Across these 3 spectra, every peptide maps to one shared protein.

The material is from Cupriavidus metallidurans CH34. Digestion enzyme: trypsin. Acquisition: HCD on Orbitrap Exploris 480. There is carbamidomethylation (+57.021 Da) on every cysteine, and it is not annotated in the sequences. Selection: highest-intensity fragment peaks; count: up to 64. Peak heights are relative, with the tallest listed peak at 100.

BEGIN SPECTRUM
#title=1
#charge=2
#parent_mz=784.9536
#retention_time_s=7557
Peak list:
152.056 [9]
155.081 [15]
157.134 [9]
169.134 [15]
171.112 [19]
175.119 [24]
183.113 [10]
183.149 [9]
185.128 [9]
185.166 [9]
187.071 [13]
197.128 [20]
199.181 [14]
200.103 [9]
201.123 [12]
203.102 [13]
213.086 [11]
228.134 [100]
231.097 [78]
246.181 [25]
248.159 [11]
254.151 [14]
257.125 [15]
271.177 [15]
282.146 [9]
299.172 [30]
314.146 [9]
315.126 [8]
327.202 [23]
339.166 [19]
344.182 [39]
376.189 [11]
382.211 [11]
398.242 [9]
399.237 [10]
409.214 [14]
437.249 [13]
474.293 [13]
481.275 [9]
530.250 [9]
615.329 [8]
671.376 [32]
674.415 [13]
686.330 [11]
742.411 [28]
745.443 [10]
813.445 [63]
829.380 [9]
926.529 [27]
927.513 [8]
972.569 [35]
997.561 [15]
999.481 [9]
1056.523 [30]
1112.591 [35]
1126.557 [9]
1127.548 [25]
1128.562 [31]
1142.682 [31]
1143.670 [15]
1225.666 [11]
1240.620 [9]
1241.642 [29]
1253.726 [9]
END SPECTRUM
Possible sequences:
#1 GIGAQGLGGLATVLDVK - confident
Peaks accounted for: y2 = 246.181; y4 = 474.293; y6 = 674.415; y7 = 745.443; y10 = 972.569; y12 = 1142.682; b2 = 171.112; b3 = 228.134; b4 = 299.172; y3-NH3 = 344.182; y13-NH3 = 1253.726; b5-H2O = 409.214; a4 = 271.177; int. GAQ = 257.125; int. GAQG = 314.146

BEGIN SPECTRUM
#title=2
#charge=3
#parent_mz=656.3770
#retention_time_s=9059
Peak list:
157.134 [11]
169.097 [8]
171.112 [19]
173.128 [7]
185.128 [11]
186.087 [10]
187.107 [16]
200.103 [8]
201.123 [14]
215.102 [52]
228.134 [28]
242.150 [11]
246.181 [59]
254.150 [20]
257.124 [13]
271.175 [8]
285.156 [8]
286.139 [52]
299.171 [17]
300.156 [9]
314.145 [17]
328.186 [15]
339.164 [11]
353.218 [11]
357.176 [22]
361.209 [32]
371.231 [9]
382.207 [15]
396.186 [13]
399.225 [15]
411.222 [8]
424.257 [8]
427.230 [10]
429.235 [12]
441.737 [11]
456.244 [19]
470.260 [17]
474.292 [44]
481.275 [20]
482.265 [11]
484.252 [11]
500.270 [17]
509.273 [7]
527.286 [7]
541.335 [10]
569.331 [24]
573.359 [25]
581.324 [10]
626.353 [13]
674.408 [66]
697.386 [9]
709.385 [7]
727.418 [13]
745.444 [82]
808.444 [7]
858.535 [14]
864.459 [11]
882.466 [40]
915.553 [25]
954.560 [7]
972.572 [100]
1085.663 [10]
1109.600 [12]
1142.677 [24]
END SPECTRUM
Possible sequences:
#1 VN(deam)ALGIGAQGLGGLATVLDVK - confident
Peaks accounted for: y2 = 246.181; y3 = 361.209; y4 = 474.292; y5 = 573.359; y6 = 674.408; y7 = 745.444; y8 = 858.535; y9 = 915.553; y10 = 972.572; y11 = 1085.663; y12 = 1142.677; b2 = 215.102; b3 = 286.139; b4 = 399.225; b5 = 456.244; b6 = 569.331; b7 = 626.353; b8 = 697.386; b10 = 882.466; b13 = 1109.600; y10-H2O = 954.560; b10-H2O = 864.459; a2 = 187.107; a4 = 371.231; a6 = 541.335; int. AL-CO = 157.134; int. LG = 171.112; int. TV-CO = 173.128; int. AL = 185.128; int. QG = 186.087; int. AQ = 200.103; int. TV = 201.123; int. GIG = 228.134; int. ALG = 242.150; int. GAQ = 257.124; int. GLGG = 285.156; int. QGL = 299.171; int. N(deam)AL = 300.156; int. GAQG = 314.145; int. VLD = 328.186; int. N(deam)ALG = 357.176; int. TVLD = 429.235

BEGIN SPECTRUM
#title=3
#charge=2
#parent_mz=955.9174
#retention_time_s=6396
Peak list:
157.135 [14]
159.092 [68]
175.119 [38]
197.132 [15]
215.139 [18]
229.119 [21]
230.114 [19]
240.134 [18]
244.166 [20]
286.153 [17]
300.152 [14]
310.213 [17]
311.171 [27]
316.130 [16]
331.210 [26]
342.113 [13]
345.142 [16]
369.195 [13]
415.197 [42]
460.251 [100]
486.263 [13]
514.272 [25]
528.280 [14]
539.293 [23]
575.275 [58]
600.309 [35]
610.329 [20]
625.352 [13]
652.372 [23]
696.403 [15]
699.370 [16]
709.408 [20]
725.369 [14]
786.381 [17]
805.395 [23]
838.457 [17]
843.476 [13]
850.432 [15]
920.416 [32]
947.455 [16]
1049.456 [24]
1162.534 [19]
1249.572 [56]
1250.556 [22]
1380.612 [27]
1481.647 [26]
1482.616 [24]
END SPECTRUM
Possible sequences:
#1 WDGATMSLEDMVN(deam)EGVR - confident
Peaks accounted for: y1 = 175.119; y3 = 331.210; y4 = 460.251; y5 = 575.275; y7 = 805.395; y8 = 920.416; y9 = 1049.456; y10 = 1162.534; y11 = 1249.572; y12 = 1380.612; y13 = 1481.647; int. GAT = 230.114; int. DGAT = 345.142; W immonium = 159.092

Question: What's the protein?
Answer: Fumarate hydratase class I (fumA, Q1LL24).

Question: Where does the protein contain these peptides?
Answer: WDGATMSLEDMVNEGVR (98-114), VNALGIGAQGLGGLATVLDVK (252-272), GIGAQGLGGLATVLDVK (256-272).

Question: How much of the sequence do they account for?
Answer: 38 of the 521 residues, or 7%.